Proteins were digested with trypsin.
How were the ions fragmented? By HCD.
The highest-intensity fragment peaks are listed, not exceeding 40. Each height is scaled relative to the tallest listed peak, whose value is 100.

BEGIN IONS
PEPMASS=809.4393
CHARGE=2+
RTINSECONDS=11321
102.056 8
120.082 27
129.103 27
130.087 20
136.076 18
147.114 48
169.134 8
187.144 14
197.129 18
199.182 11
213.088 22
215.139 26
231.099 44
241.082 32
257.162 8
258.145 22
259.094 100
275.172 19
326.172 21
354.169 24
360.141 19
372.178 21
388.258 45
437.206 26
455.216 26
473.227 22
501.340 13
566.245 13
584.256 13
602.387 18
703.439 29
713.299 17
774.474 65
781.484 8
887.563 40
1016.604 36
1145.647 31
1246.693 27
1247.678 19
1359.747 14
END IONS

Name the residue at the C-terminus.
That is lysine (K).

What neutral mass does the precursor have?
1616.864 Da, from (m/z − 1.00728) × 2.

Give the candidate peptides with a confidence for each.
EELTEELATTILQK
Confidence in the match: 0.99

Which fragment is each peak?
147.114 is y1; 275.172 is y2; 388.258 is y3; 501.340 is y4; 602.387 is y5; 703.439 is y6; 774.474 is y7; 887.563 is y8; 1016.604 is y9; 1145.647 is y10; 1246.693 is y11; 259.094 is b2; 372.178 is b3; 473.227 is b4; 129.103 is y1-H2O; 130.087 is y1-NH3; 257.162 is y2-H2O; 258.145 is y2-NH3; 241.082 is b2-H2O; 354.169 is b3-H2O; 455.216 is b4-H2O; 584.256 is b5-H2O; 713.299 is b6-H2O; 102.056 is a1; 231.099 is a2; 187.144 is internal-LT-CO; 197.129 is internal-LT-H2O; 215.139 is internal-LT; 360.141 is internal-TEE

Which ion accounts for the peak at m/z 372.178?
The peak at m/z 372.178 comes from b3, that is, the first 3 residues (EEL), charge 1+.